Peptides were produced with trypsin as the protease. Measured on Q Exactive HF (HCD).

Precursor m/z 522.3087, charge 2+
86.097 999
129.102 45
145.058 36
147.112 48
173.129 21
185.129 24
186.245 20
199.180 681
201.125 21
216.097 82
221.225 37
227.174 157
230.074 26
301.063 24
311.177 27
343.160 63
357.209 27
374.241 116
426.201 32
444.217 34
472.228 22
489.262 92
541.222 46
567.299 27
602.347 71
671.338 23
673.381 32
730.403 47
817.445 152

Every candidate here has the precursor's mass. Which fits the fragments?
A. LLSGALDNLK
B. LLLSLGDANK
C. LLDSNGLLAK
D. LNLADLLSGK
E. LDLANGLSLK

A
b and y ions matched to peaks: 8 for A, 3 for B, 3 for C, 1 for D and 1 for E.

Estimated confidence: 0.99
Fragment matches:
y1 147.112
y3 374.241
y4 489.262
y5 602.347
y6 673.381
y7 730.403
y8 817.445
b2 227.174
y1-18 129.102
y3-17 357.209
a2 199.180
internal SG 145.058
internal AL 185.129
internal SGA 216.097
internal DN 230.074
internal LDN 343.160
immonium L/I 86.097